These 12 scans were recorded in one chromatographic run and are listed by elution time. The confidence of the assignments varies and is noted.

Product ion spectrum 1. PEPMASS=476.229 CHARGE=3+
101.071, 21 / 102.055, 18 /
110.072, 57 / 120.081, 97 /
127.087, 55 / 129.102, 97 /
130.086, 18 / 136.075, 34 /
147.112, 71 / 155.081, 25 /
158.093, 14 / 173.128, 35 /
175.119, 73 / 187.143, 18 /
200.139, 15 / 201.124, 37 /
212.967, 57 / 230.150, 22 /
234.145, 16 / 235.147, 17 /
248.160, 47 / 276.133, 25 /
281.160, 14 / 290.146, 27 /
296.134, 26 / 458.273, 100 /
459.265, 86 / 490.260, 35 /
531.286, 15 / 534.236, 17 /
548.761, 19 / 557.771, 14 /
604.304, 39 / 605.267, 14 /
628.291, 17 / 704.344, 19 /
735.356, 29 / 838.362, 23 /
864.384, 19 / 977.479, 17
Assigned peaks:
102.055	immonium E
110.072	immonium H
127.087	a(2)
155.081	b(2)
158.093	y(1)-NH3
175.119	y(1)
290.146	y(2)
296.134	int(GTH)
490.260	y(4)
548.761	y(9)-H2O(2+)
557.771	y(9)(2+)
604.304	y(5)
628.291	y(11)-NH3(2+)
735.356	y(6)
864.384	y(7)
977.479	y(8)
Candidate sequences: {"GPGTHLEMNSLDR": "firm, 99%"}

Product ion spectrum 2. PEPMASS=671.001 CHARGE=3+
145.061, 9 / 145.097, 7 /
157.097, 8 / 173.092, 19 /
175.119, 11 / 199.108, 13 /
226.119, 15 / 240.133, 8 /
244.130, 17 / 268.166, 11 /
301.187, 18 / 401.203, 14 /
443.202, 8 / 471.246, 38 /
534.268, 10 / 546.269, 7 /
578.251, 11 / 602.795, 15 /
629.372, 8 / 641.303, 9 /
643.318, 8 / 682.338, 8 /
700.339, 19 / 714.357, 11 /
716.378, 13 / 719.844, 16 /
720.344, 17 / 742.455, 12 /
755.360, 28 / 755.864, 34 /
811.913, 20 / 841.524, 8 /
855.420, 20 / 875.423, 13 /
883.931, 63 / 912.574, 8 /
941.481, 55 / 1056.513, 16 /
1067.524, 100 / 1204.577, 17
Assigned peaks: none
Candidate sequences: unknown

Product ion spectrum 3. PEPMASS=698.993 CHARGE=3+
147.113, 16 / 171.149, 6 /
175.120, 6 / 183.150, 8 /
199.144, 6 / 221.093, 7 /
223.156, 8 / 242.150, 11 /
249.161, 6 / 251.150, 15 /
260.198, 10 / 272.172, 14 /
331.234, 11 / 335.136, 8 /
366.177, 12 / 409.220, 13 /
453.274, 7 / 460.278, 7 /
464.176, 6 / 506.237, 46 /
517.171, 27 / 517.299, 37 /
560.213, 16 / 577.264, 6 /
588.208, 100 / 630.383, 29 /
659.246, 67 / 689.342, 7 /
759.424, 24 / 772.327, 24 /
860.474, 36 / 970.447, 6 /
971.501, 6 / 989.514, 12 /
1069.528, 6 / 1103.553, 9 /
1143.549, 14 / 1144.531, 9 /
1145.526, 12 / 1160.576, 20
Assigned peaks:
147.113	y(1)
221.093	int(YG)
223.156	a(2)
251.150	b(2)
260.198	y(2)
331.234	y(3)
335.136	int(YGN)
366.177	b(3)
460.278	y(4)
464.176	int(YGNE)
517.171	b(4)
517.299	y(5)
560.213	a(5)
588.208	b(5)
630.383	y(6)
659.246	b(6)
759.424	y(7)
772.327	b(7)
860.474	y(8)
970.447	y(18)-H2O(2+)
971.501	y(9)-H2O
989.514	y(9)
1103.553	y(10)
1143.549	y(11)-NH3
1160.576	y(11)
Candidate sequences: {"HIDC(+47.98)AAIYGNETEIGEALK": "good, 90%"}

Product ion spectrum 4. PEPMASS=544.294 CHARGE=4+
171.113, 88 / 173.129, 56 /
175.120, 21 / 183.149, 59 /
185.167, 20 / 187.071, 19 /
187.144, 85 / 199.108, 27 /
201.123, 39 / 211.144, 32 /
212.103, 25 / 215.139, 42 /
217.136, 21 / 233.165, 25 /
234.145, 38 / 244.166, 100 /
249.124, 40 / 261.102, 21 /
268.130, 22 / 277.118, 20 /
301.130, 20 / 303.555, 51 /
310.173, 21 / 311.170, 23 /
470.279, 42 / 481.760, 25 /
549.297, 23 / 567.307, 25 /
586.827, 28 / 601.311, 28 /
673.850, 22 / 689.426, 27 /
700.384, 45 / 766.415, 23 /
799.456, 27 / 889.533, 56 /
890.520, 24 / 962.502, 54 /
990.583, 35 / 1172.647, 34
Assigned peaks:
171.113	b(2)
234.145	y(2)
244.166	a(3)
481.760	y(8)(2+)
586.827	y(10)(2+)
601.311	y(5)
673.850	y(11)(2+)
700.384	y(6)
799.456	y(7)
962.502	y(8)
1172.647	y(10)
Candidate sequences: {"AVTIASAVNC(+71.04)PLYVVHVMSK at M+1": "good, 90%"}

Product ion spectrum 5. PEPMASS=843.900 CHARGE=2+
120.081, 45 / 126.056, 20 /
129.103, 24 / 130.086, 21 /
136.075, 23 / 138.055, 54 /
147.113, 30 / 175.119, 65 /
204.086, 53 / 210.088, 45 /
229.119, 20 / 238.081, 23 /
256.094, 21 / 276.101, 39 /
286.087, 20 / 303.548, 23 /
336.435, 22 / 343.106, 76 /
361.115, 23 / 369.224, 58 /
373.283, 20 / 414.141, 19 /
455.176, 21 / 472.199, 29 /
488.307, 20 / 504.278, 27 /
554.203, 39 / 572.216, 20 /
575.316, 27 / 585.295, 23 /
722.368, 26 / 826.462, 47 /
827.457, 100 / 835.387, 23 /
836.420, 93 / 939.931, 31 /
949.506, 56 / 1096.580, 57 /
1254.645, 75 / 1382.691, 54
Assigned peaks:
120.081	immonium F
175.119	y(1)
276.101	a(2)
286.087	b(2)-H2O
343.106	b(3)-H2O
361.115	b(3)
414.141	b(4)-H2O
504.278	y(4)
572.216	b(6)-H2O
575.316	y(5)
836.420	y(7)
949.506	y(8)
1096.580	y(9)
1254.645	y(11)
1382.691	y(13)
Candidate sequences: {"EC(+71.04)GAGTFINFASLER at M+1": "firm, 99%"}

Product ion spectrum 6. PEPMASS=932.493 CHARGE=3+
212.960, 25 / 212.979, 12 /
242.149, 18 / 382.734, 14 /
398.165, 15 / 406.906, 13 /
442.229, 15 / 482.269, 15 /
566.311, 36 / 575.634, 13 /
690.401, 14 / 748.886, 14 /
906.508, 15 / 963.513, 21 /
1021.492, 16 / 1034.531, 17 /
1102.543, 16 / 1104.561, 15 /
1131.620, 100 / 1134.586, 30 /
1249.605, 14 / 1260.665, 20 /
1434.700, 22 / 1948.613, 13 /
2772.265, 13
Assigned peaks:
242.149	b(2)
442.229	b(4)
482.269	y(9)(2+)
566.311	y(11)(2+)
906.508	y(8)
963.513	y(9)
1021.492	b(11)
1131.620	y(11)
1134.586	b(12)
1260.665	y(12)
1434.700	y(13)
Candidate sequences: {"LQAEPGPEAGALLLC(+71.04)EPAGPVYTTGLR at M+1": "good, 90%"}

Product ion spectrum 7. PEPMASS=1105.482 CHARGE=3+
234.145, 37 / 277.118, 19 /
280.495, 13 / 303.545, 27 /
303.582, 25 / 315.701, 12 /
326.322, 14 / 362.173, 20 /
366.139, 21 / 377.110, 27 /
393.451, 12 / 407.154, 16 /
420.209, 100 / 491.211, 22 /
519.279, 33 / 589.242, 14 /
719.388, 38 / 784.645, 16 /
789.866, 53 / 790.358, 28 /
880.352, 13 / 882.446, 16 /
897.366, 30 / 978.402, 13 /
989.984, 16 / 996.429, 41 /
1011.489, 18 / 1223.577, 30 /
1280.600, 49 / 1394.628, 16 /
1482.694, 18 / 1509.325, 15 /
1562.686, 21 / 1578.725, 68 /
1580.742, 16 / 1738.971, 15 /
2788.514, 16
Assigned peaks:
234.145	y(2)
277.118	int(FE)
362.173	b(3)
377.110	int(SC(+71.04)D)
407.154	int(EYN)
420.209	y(4)
491.211	b(4)
519.279	y(5)
719.388	y(7)
789.866	y(15)(2+)
880.352	b(7)-NH3
882.446	y(8)
897.366	b(7)
978.402	b(8)-H2O
996.429	b(8)
1011.489	y(9)
1223.577	y(11)
1280.600	y(12)
1394.628	y(13)
1578.725	y(15)
Candidate sequences: {"DVFEYNEVVTYSC(+71.04)DPSNGPDEYSLVGESK at M+1": "firm, 99%"}

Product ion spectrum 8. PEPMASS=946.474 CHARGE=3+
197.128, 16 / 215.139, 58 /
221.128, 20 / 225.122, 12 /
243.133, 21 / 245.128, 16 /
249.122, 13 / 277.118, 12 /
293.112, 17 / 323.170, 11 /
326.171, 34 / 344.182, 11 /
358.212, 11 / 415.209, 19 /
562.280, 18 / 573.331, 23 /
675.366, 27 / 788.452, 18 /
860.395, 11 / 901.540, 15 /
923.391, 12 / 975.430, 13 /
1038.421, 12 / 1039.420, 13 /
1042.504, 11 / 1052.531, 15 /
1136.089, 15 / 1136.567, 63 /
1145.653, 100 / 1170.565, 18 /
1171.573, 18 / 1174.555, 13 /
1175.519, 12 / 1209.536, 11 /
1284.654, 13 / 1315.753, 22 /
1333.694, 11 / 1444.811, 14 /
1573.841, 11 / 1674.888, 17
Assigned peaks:
215.139	a(2)
221.128	int(TF-CO)
225.122	b(2)-H2O
243.133	b(2)
245.128	int(PF)
249.122	int(TF)
277.118	int(FE)
326.171	b(3)-H2O
344.182	b(3)
358.212	int(LPF)
415.209	y(3)
562.280	y(4)
573.331	y(9)(2+)
675.366	y(5)
788.452	y(6)
901.540	y(7)
1145.653	y(9)
1315.753	y(11)
1444.811	y(12)
1573.841	y(13)
1674.888	y(14)
Candidate sequences: {"EITFENGEELTEEGLPFLILFHMK at M+1": "speculative, 35%", "EITFEN(+0.98)GEELTEEGLPFLILFHMK": "speculative, 25%", "none of these": "tentative, 40%"}
A deamidated peptide is hard to tell from a heavier isotope of the unmodified one.

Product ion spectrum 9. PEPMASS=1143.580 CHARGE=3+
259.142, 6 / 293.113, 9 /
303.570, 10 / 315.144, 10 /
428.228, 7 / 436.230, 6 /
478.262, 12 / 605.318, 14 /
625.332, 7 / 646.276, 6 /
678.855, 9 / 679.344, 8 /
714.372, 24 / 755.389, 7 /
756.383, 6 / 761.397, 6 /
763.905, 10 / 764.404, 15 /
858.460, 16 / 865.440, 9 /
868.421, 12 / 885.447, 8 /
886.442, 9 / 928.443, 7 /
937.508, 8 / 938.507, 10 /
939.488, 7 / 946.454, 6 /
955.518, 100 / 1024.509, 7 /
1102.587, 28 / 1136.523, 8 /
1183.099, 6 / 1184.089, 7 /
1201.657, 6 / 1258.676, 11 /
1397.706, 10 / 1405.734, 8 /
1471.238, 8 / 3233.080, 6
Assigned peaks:
293.113	int(YE)
315.144	b(2)
428.228	b(3)
478.262	y(10)(2+)
605.318	y(6)
625.332	b(5)-NH3
858.460	y(9)
868.421	b(7)-NH3
885.447	b(7)
937.508	y(10)-H2O
938.507	y(10)-H2O+i
955.518	y(10)
1102.587	y(11)
1201.657	y(12)
1258.676	y(13)
1405.734	y(14)
Candidate sequences: {"QWITINEPNIFAVMAYEFGVFPPGVSNVGTK at M+3": "good, 85%", "none of these": "speculative, 15%"}

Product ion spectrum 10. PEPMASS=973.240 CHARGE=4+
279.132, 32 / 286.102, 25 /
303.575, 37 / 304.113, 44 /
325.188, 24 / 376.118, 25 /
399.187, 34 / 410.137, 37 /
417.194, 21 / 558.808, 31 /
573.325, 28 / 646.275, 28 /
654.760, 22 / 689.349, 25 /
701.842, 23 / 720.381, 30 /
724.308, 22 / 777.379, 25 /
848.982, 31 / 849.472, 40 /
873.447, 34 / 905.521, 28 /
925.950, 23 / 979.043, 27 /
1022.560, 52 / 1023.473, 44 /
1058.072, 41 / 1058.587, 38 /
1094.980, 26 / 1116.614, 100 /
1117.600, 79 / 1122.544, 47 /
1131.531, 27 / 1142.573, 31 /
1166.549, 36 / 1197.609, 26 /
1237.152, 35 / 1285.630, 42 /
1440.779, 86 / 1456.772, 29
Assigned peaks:
286.102	b(3)-H2O
304.113	b(3)
325.188	int(PNI)
376.118	int(MDE)
399.187	b(4)-H2O
410.137	int(YMD)
417.194	b(4)
558.808	y(9)(2+)
573.325	y(5)
720.381	y(6)
848.982	y(15)(2+)
905.521	y(16)(2+)
979.043	y(17)(2+)
1022.560	y(18)(2+)
1023.473	b(9)
1058.072	y(19)(2+)
1116.614	y(9)
1122.544	b(10)
1440.779	y(12)
Candidate sequences: {"SDTIQTDYVVYMDELASFIGAKPNIPWLFLTDPK at M+2": "good, 90%"}

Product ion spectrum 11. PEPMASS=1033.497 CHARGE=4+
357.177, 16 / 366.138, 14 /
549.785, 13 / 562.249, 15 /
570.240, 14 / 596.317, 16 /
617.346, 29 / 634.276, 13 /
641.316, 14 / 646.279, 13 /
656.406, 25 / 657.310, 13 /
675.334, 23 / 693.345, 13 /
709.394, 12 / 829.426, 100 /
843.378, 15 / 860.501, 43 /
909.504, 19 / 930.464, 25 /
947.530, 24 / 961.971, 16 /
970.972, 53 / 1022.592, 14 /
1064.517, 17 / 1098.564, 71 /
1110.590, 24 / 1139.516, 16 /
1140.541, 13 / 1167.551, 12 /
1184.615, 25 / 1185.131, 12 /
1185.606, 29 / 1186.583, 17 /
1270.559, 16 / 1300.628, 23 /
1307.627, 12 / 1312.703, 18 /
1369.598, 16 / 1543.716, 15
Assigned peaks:
357.177	int(VEQ)
549.785	y(10)(2+)
562.249	b(5)-H2O
570.240	int(PDIED)
617.346	y(5)
675.334	b(6)-H2O
693.345	b(6)
829.426	y(7)
930.464	y(8)
961.971	y(19)-H2O(2+)
970.972	y(19)(2+)
1098.564	y(10)
1139.516	b(10)
1185.606	y(11)
1270.559	b(11)
1300.628	y(12)
1369.598	b(12)
Candidate sequences: {"SIYDTITDTEMVEQVFGFLPSLTGGQDSPATPDIEDLK at M+1": "good, 85%", "none of these": "speculative, 15%"}

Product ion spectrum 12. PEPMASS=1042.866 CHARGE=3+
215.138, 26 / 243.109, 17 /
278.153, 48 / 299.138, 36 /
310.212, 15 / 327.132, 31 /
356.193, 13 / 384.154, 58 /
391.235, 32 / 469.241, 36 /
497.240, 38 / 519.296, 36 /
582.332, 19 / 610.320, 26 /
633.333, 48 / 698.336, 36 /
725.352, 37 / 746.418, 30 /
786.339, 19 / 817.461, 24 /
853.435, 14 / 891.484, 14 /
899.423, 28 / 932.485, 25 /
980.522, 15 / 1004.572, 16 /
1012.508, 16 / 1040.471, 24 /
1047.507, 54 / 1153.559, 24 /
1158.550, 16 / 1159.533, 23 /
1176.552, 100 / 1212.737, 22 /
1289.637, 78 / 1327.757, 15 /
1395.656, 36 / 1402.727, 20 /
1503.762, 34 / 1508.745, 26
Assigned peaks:
215.138	int(IT)
243.109	int(ANG)
278.153	y(2)
299.138	a(2)
327.132	b(2)
356.193	int(IANG)
384.154	b(3)
391.235	y(3)
469.241	a(4)
497.240	b(4)
519.296	y(5)
610.320	b(5)
633.333	y(6)
725.352	b(6)
746.418	y(7)
817.461	y(8)
932.485	y(9)
1040.471	b(9)
1047.507	y(10)
1153.559	b(10)
1158.550	y(11)-H2O
1159.533	y(11)-NH3
1176.552	y(11)
1289.637	y(12)
1395.656	b(13)
1402.727	y(13)
1503.762	y(14)
1508.745	b(14)
Candidate sequences: {"YYGILDPSMIANGLITLIEDDALNGAIMK at M+2": "good, 85%", "YYGILDPSMIAN(+0.98)GLITLIEDDALNGAIMK at M+1": "speculative, 10%"}
A deamidated peptide is hard to tell from a heavier isotope of the unmodified one.

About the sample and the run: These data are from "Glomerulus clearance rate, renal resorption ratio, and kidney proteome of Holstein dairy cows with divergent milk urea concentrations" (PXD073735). The sample comes from Bos taurus. Sample conditions: strain: German Holstein; material: kidney cortex and medulla; medium: total mixed ration, 15% crude protein. Proteins were digested with trypsin. For these measurements the instrument was Q Exactive HF.